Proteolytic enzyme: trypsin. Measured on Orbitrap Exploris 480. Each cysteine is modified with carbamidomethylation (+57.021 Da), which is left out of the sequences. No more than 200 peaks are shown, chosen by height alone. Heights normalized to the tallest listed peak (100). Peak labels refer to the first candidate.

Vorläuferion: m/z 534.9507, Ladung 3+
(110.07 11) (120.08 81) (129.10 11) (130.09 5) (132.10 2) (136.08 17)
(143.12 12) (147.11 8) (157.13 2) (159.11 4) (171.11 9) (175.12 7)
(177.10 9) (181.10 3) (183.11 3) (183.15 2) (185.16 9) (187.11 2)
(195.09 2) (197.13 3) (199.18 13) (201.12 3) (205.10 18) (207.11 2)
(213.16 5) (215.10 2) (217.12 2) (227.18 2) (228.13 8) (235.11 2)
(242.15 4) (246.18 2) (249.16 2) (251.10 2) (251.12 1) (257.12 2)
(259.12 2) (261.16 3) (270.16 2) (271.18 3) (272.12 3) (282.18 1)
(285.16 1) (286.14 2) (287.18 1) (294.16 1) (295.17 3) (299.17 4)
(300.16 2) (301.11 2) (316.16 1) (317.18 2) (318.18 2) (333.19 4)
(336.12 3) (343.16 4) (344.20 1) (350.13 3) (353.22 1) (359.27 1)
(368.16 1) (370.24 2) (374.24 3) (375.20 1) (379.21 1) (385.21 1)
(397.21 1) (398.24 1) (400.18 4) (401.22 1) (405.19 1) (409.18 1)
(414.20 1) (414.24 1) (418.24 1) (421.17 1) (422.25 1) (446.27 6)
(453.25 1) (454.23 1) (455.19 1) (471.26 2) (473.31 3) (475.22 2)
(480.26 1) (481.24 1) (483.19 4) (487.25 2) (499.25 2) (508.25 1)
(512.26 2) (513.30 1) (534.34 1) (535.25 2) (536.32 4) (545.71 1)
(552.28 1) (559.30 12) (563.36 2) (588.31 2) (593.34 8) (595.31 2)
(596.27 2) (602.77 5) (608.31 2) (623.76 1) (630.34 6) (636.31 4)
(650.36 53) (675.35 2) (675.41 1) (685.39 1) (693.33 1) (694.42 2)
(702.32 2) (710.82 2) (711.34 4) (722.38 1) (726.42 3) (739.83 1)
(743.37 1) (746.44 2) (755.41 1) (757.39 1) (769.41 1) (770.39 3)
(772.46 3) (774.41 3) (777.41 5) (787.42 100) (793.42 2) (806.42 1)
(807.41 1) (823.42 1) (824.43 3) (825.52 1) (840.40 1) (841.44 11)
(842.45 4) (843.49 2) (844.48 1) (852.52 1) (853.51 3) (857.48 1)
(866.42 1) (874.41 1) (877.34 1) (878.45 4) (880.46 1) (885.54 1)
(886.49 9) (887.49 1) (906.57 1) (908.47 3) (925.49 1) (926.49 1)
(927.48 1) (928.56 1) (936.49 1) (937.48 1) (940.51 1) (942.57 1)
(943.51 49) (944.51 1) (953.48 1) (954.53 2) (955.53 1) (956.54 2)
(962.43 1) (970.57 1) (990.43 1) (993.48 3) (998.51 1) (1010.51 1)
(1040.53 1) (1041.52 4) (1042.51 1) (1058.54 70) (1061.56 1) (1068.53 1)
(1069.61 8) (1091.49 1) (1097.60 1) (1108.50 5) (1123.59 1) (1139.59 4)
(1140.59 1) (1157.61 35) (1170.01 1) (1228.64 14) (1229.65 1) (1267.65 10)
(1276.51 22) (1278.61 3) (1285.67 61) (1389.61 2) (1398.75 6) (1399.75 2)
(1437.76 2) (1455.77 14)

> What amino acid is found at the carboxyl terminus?
Arginine (R).

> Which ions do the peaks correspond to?
110.07 (immonium H) | 120.08 (immonium F) | 143.12 (int(GL-CO)) | 171.11 (int(GL)) | 175.12 (y1+) | 177.10 (a2+) | 187.11 (int(VD-CO)) | 195.09 (int(HG)) | 205.10 (b2+) | 215.10 (int(VD)) | 228.13 (int(GLG)) | 242.15 (int(LGA)) | 272.12 (int(VDG)) | 286.14 (int(AVD)) | 294.16 (int(GVH)) | 299.17 (int(GLGA)) | 316.16 (y3-NH3+) | 318.18 (int(GFL)) | 333.19 (y3+) | 343.16 (int(GAVD)) | 375.20 (b4+) | 385.21 (y7-H2O++) | 409.18 (int(DGVH)) | 446.27 (y4+) | 593.34 (y5+) | 650.36 (y6+) | 769.41 (y7-H2O+) | 770.39 (y7-NH3+) | 787.42 (y7+) | 886.49 (y8+) | 887.49 (y8+ 13C) | 925.49 (a10+) | 926.49 (a10+ 13C) | 943.51 (y9+) | 944.51 (y9+ 13C) | 953.48 (b10+) | 1010.51 (b11+) | 1040.53 (y10-H2O+) | 1041.52 (y10-NH3+) | 1058.54 (y10+) | 1139.59 (y11-H2O+) | 1140.59 (y11-H2O+ 13C) | 1157.61 (y11+) | 1228.64 (y12+) | 1229.65 (y12+ 13C) | 1267.65 (y13-H2O+) | 1285.67 (y13+) | 1398.75 (y14+) | 1399.75 (y14+ 13C) | 1437.76 (y15-H2O+) | 1455.77 (y15+)

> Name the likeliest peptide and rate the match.
FGLGAVDGVHGFLGTR [99%]

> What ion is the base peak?
m/z 787.42 is due to y7+, that is, the last 7 residues (HGFLGTR), charge 1+.

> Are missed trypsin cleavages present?
Zero missed sites.

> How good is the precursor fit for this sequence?
The calculated m/z equals 534.9511; accordingly, the error equals -0.7 ppm.

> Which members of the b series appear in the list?
b2, b4, b10 and b11.